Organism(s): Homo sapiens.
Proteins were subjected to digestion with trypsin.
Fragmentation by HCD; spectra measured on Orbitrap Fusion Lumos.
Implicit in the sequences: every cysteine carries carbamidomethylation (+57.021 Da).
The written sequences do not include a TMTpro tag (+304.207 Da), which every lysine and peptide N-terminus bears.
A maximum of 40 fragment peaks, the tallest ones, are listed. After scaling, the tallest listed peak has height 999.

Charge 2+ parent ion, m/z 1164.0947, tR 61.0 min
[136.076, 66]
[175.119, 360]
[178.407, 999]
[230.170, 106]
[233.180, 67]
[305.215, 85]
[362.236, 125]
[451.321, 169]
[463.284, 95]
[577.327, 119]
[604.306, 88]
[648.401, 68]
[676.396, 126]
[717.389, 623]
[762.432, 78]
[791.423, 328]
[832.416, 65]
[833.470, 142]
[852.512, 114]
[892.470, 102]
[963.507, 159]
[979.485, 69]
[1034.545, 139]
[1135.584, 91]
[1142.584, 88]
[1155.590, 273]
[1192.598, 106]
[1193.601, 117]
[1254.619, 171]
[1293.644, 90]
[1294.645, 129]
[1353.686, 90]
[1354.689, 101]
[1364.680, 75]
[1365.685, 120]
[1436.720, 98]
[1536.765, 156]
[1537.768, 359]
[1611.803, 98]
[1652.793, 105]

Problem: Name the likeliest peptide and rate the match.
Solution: GTGGVDTAATGGVFDISNLDR (confidence 99%)

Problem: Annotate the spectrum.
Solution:
175.119	y1
604.306	y5
717.389	y6
832.416	y7
979.485	y8
1293.644	y12
1364.680	y13
1536.765	y15
362.236	b1
463.284	b2
577.327	b4
676.396	b5
791.423	b6
892.470	b7
963.507	b8
1034.545	b9
1135.584	b10
648.401	a5
1155.590	p-17^2
305.215	cleaved tag
1294.645	y12 13C
1365.685	y13 13C

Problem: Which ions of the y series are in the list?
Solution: y1, y5, y6, y7, y8, y12, y13 and y15.

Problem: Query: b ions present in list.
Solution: b1, b2, b4, b5, b6, b7, b8, b9 and b10.

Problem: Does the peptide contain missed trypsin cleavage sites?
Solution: None present.